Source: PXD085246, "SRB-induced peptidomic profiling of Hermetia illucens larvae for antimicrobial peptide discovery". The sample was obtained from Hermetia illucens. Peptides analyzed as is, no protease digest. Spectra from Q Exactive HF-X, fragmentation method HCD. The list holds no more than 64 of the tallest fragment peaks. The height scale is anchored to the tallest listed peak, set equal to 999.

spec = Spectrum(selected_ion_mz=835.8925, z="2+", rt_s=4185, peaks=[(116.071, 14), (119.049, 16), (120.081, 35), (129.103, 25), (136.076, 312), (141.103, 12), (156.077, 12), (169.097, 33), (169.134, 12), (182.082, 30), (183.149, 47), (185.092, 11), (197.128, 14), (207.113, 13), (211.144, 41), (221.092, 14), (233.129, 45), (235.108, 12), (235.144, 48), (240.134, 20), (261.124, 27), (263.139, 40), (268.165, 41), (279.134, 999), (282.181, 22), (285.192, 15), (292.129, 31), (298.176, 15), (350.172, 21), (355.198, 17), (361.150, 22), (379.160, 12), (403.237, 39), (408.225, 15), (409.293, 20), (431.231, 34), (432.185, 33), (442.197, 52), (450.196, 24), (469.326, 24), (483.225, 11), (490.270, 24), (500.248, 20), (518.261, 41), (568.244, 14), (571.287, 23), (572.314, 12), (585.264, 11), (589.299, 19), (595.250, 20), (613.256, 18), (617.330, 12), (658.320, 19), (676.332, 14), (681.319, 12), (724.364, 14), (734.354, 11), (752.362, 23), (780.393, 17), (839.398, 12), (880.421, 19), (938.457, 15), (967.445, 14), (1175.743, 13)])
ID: YVSPLGYSAYGAYPY (99%)
PTMs: none | Formula: C82H107N15O23 | Calculated mass: 1669.7664 Da | Precursor error: +2.4 ppm | Matched intensity: 72% | Backbone bonds with an ion: 8 of 14 | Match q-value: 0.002 | Species: Hermetia illucens | Order not fixed by the main ion series: Y1-V2, P4-G6, S8-A9, Y10-A12
Peak identities:
| m/z | ion |
|---|---|
| 182.082 | y(1) |
| 279.134 | y(2) |
| 442.197 | y(3) |
| 263.139 | b(2) |
| 350.172 | b(3) |
| 617.330 | b(6) |
| 780.393 | b(7) |
| 938.457 | b(9) |
| 261.124 | y(2)-H2O |
| 235.144 | a(2) |
| 183.149 | int PL-CO |
| 185.092 | int SP |
| 207.113 | int AY-CO |
| 211.144 | int PL |
| 221.092 | int GY |
| 235.108 | int AY |
| 268.165 | int PLG |
| 292.129 | int AYG |
| 298.176 | int SPL |
| 355.198 | int SPLG |
| 379.160 | int GYSA |
| 431.231 | int PLGY |
| 518.261 | int PLGYS |
| 589.299 | int PLGYSA |
| 136.076 | immonium Y |